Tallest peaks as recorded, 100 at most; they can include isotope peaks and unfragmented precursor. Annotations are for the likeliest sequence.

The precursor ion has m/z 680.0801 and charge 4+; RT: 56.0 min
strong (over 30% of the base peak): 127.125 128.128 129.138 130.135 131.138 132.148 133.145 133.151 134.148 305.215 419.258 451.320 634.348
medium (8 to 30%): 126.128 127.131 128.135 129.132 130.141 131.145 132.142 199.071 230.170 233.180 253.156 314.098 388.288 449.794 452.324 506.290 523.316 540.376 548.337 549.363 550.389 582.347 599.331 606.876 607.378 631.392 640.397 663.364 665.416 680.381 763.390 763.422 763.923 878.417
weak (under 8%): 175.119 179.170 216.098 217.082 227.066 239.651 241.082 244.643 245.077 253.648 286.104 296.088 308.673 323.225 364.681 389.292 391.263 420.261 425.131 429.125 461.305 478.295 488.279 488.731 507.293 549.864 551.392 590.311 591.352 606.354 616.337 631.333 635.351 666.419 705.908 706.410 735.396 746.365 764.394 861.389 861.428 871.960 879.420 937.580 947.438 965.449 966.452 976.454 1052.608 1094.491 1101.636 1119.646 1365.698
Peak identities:
- 126.128: reporter
- 127.125: reporter
- 127.131: reporter
- 128.128: reporter
- 128.135: reporter
- 129.132: reporter
- 129.138: reporter
- 130.135: reporter
- 130.141: reporter
- 131.138: reporter
- 131.145: reporter
- 132.142: reporter
- 132.148: reporter
- 133.145: reporter
- 133.151: reporter
- 134.148: reporter
- 199.071: internal-SE-18
- 216.098: internal-SQ
- 217.082: internal-SE
- 227.066: internal-ED-18
- 245.077: internal-ED
- 305.215: cleaved tag
- 391.263: a1
- 419.258: b1
- 420.261: b1+i
- 451.320: y1
- 452.324: y1+i
- 478.295: a2
- 488.279: b2-18
- 506.290: b2
- 507.293: b2+i
- 548.337: internal-DK[TMTpro]
- 549.363: y4^2
- 549.864: y4^2+i
- 550.389: y2
- 551.392: y2+i
- 606.354: a3
- 606.876: y5^2
- 607.378: y5^2+i
- 616.337: b3-18
- 634.348: b3
- 635.351: b3+i
- 663.364: internal-DK[TMTpro]D
- 665.416: y3
- 666.419: y3+i
- 705.908: y7-98^2
- 706.410: y7-98^2+i
- 735.396: a4
- 746.365: b4-17
- 763.390: b4
- 763.422: y8-98^2
- 763.923: y8-98^2+i
- 764.394: b4+i
- 861.389: b5-17
- 878.417: b5
- 879.420: b5+i
- 947.438: b6-18
- 965.449: b6
- 966.452: b6+i
- 1094.491: b7
Putative IDs:
#1 [TMTpro]-NSQEDSEDS[Phospho]EDK[TMTpro]DVK[TMTpro] (prob. 99%)
Theoretical neutral mass: 2716.2898 Da
Precursor error: +0.5 ppm
Bonds covered: 12 of 14
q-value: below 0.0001
From protein: Nuclear ubiquitous casein and cyclin-dependent kinase substrate 1 (NUCKS1, Q9H1E3)
Protein positions: 53-67
Taxon: Homo sapiens
Measured neutral mass: 2716.291 Da
Order taken from the database: D8-E10

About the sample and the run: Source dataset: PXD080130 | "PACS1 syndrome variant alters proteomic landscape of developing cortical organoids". Biological source: Homo sapiens. Recorded for this sample: material: cortical organoids. Digestion: trypsin. Fragmentation by HCD; spectra measured on Orbitrap Fusion Lumos.